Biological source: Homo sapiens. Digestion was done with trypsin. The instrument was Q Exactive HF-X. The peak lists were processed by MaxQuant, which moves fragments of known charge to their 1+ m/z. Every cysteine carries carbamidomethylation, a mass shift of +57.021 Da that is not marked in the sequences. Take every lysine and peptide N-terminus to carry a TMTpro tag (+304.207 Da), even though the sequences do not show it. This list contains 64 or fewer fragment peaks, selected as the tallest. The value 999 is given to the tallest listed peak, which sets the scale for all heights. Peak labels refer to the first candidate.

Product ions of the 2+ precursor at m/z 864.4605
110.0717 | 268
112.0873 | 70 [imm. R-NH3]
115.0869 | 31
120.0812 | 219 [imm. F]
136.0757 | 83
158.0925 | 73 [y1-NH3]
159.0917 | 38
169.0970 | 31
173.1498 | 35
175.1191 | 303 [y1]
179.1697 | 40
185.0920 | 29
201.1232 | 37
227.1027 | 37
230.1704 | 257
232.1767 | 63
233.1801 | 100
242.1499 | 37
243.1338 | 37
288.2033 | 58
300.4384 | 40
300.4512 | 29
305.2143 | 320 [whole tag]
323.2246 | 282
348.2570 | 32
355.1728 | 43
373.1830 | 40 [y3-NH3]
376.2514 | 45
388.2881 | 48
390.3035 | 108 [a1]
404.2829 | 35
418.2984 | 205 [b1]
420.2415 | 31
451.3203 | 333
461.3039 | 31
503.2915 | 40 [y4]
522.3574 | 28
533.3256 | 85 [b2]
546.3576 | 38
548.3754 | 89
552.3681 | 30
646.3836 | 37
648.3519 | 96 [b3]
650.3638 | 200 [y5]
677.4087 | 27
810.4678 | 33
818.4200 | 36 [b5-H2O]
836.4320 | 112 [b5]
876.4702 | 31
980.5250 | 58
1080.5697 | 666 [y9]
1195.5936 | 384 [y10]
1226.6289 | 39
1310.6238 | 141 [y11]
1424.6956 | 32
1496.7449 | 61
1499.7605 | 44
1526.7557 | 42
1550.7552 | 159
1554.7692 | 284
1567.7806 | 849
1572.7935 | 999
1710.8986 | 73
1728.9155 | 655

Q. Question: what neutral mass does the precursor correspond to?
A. Neutral mass = 2 × (m/z − 1.00728) = 1726.906 Da.

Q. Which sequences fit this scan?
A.
1. LDDTSLEFLQSR [very strong]

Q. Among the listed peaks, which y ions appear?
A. y1, y4, y5, y9, y10 and y11.

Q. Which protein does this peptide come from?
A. F-box/LRR-repeat protein 4 (FBXL4, Q9UKA2), residues 332 to 343.

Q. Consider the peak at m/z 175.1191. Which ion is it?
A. m/z 175.1191 is labelled y1, which refers to the last residue (R), charge 1+.